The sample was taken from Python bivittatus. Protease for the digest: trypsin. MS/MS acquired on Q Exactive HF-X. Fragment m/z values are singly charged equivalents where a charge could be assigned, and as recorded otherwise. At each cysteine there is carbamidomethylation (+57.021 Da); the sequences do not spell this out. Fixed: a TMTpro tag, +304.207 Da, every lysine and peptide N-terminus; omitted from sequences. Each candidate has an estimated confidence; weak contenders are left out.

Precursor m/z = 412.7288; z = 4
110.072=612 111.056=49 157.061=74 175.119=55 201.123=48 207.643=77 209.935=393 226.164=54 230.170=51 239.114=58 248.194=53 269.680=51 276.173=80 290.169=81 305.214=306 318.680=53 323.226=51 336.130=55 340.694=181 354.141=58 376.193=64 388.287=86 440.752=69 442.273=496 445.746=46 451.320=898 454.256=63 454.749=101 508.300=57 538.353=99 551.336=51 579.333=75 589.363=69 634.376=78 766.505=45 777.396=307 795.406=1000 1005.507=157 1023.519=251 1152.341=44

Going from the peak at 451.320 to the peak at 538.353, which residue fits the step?
Spacing 87.033 -> serine (S), residue mass 87.032.

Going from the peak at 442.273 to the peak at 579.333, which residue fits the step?
The interval measures 137.060 and matches histidine (H), residue mass 137.059.

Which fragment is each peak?
110.072,H immonium
226.164,y1^2
239.114,HT internal
269.680,y2^2
290.169,b2^2
305.214,tag ion
336.130,HTD-H2O internal
340.694,b3^2
354.141,HTD internal
442.273,b1
445.746,b5-H2O^2
451.320,y1
454.749,b5^2
538.353,y2
551.336,a2
579.333,b2
777.396,b4-H2O
795.406,b4
1005.507,b6-H2O
1023.519,b6

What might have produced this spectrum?
HHTDLDSSK
ID confidence: 0.99